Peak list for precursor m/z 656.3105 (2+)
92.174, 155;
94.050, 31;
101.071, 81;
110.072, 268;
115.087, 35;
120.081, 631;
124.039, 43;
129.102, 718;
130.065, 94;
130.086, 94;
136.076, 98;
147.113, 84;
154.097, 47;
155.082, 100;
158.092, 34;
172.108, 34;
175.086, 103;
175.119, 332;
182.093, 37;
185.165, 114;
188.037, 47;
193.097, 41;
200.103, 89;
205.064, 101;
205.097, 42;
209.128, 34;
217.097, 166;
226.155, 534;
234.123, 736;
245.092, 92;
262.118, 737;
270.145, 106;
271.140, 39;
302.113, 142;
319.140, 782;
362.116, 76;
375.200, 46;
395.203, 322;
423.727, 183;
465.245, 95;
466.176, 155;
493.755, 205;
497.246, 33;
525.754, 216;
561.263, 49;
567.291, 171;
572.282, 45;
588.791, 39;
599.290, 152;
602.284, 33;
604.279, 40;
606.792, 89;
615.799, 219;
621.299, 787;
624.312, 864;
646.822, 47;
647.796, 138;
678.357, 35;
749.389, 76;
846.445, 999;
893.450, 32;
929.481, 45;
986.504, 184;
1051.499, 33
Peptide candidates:
1. NFGM[Oxidation]PKPEGYR (almost certain, 99%)
PTMs: oxidation on M4; Mass error: -1.0 ppm; Intensity explained: 73%; Protein match: Acetyl-coenzyme A carboxylase carboxyl transferase subunit alpha (accA, B6EJW4); Residues: 131-141; Protein's organism: Aliivibrio salmonicida
Peak annotations:
846.445: y_7
624.312: precursor-CH4SO^2
621.299: y_5
319.140: b_3
262.118: b_2
234.123: a_2
120.081: imm F
226.155: internal PK
175.119: y_1
395.203: y_3
525.754: y_9^2
493.755: y_9-CH4SO^2
986.504: y_9-CH4SO
423.727: y_7^2
567.291: y_10-CH4SO^2
466.176: b_4
599.290: y_10^2
302.113: b_3-NH3
647.796: precursor-NH3^2
205.064: internal GM[Oxidation]
136.076: imm Y
465.245: y_8-CH4SO^2
245.092: b_2-NH3
749.389: y_6
375.200: y_6^2
929.481: y_8-CH4SO
205.097: internal FG
158.092: y_1-NH3
497.246: y_8^2

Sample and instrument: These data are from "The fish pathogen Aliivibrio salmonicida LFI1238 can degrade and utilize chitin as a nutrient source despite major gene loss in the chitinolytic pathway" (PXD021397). Organism: Aliivibrio salmonicida LFI1238. Conditions of this sample: strain: LFI1238; medium: minimal medium with 1% beta-chitin as sole carbon source; time: mid-exponential phase. Digestion of the proteins employed trypsin. MS2 spectra: HCD, acquired on Q Exactive.